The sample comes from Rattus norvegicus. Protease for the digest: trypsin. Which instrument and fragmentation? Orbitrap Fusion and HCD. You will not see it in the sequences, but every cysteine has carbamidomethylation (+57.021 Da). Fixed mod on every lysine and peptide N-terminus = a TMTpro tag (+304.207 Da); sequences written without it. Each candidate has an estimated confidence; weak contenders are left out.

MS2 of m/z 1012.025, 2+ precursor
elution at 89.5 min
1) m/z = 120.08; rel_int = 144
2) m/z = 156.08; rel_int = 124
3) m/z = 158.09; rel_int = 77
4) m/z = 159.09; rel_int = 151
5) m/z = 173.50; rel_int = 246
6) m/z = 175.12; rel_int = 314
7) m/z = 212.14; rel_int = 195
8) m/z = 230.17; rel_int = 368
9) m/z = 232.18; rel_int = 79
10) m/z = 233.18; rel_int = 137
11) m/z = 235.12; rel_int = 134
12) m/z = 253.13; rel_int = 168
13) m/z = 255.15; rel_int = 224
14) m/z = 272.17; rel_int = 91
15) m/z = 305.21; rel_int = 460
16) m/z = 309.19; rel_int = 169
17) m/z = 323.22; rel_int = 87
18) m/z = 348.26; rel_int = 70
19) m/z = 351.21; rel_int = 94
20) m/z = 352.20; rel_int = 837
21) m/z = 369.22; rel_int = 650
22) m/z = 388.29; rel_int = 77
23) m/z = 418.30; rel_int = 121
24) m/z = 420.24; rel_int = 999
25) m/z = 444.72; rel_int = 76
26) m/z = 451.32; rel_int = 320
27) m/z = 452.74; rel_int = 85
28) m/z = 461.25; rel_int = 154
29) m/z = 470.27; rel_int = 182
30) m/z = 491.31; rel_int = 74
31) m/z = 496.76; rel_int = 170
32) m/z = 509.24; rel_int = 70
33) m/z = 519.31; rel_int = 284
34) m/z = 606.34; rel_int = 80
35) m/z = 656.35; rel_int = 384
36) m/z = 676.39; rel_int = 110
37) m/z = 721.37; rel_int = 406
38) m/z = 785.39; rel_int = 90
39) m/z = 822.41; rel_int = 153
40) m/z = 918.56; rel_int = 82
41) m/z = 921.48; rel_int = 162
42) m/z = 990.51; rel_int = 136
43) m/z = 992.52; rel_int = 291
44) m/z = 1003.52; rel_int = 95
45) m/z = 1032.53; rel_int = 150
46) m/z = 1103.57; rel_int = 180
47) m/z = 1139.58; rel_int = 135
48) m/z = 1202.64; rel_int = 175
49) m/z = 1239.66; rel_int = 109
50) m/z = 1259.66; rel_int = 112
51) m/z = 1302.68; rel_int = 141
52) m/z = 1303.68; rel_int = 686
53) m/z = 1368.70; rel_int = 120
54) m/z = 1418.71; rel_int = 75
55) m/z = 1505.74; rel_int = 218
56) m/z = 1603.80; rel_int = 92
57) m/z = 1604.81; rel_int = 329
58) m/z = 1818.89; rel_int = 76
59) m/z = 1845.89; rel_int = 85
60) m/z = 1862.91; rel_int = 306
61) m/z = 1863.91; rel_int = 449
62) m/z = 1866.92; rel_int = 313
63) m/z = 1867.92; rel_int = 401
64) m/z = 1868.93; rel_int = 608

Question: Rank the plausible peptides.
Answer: DVSDTVAFVEWTPPR (99%)

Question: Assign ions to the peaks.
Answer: [(120.08, "F immonium"), (158.09, "y1-NH3"), (159.09, "W immonium"), (175.12, "y1"), (255.15, "y2-NH3"), (272.17, "y2"), (305.21, "tag ion"), (351.21, "y3-H2O"), (352.20, "y3-NH3"), (369.22, "y3"), (420.24, "b1"), (470.27, "y4"), (491.31, "a2"), (519.31, "b2"), (606.34, "b3"), (656.35, "y5"), (721.37, "b4"), (785.39, "y6"), (822.41, "b5"), (921.48, "b6"), (992.52, "b7"), (1003.52, "parent-NH3++"), (1139.58, "b8"), (1302.68, "y11"), (1603.80, "y14")]

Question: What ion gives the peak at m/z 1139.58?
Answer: m/z 1139.58, ion b8, the first 8 residues (DVSDTVAF), charge 1+.

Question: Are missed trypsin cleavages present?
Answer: There are none.

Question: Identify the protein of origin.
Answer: Tenascin-R (Tnr, Q05546), residues 513 to 527.

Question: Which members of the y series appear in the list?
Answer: y1, y2, y3, y4, y5, y6, y11 and y14.